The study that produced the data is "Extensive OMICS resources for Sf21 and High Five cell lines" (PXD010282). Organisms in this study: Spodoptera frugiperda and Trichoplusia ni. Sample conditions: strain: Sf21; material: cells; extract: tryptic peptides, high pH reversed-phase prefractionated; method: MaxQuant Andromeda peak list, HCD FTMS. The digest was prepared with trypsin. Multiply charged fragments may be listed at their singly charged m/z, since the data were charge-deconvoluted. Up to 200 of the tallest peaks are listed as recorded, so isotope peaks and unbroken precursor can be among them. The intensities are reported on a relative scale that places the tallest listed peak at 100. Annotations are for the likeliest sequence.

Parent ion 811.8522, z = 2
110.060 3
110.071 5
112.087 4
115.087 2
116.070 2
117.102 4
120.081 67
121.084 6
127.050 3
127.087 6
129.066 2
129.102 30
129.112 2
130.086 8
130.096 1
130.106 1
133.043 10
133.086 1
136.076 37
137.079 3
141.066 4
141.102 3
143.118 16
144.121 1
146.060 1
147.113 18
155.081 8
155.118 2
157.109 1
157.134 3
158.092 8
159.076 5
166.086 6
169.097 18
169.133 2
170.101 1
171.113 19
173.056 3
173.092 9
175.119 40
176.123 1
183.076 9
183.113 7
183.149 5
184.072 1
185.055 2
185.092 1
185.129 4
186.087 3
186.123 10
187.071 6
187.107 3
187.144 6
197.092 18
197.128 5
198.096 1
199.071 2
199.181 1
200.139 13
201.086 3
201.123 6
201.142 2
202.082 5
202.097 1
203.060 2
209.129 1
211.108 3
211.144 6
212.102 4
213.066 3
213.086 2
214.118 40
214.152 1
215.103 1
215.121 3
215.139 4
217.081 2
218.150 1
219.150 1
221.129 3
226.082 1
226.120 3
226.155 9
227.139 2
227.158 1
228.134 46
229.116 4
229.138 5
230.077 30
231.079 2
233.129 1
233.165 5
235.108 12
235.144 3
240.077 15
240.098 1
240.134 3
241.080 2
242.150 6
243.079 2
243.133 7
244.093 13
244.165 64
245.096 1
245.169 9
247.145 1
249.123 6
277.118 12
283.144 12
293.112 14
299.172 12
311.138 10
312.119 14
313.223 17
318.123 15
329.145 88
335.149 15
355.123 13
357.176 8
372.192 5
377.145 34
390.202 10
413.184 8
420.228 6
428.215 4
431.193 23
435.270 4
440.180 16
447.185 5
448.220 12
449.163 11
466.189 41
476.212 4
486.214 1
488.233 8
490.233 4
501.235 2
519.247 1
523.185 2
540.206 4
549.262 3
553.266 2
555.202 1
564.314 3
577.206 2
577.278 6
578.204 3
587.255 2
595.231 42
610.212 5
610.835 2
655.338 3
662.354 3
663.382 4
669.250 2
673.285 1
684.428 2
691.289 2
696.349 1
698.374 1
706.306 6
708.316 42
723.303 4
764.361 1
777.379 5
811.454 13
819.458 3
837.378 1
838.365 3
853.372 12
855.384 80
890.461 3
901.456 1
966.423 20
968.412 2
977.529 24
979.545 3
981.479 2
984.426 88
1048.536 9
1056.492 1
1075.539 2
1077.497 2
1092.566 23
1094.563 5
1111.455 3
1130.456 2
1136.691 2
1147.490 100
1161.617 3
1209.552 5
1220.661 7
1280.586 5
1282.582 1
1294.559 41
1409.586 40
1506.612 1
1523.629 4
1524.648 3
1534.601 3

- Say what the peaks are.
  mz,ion
112.09,Imm-R-NH3
120.08,Imm-F
121.08,Imm-F 13C
129.11,Imm-R
133.04,Imm-C(cam)
136.08,Imm-Y
137.08,Imm-Y 13C
157.11,y1-H2O
158.09,y1-NH3
175.12,y1
176.12,y1 13C
186.12,a2
197.09,b2-NH3
198.10,b2-NH3 13C
202.08,ND-CO internal
214.12,b2
215.12,b2 13C
215.14,LE-CO internal
230.08,ND internal
231.08,ND internal 13C
243.13,LE internal
249.12,EF-CO internal
277.12,EF internal
293.11,YE internal
311.14,b3-H2O
312.12,b3-NH3
318.12,y2-NH3
329.15,b3
335.15,y2
372.19,EFL-H2O internal
377.15,NDF internal
390.20,EFL internal
440.18,FYE internal
448.22,a4
449.16,y3-NH3
466.19,y3
476.21,b4
519.25,EFLE internal
540.21,NDFY internal
553.27,YEFL internal
578.20,y4-NH3
595.23,y4
691.29,y5-NH3
708.32,y5
837.38,y6-H2O
838.37,y6-NH3
855.38,y6
966.42,y7-H2O
984.43,y7
1130.46,y8-NH3
1147.49,y8
1294.56,y9
1409.59,y10
1506.61,y11-NH3
1523.63,y11

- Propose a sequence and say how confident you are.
  VNDFYEFLEMC(cam)R
Match probability: 99%

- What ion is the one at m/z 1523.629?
  m/z 1523.629 is assigned as y11, that is, the last 11 residues (NDFYEFLEMCR), charge 1+.

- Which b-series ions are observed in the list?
  b2, b3 and b4.

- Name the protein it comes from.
  Uncharacterized protein LOC118281166 (LOC118281166, A0A9R0E043, Spodoptera frugiperda), residues 81 to 92; it is shared, with other genes numbering 2.

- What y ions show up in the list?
  y1, y2, y3, y4, y5, y6, y7, y8, y9, y10 and y11.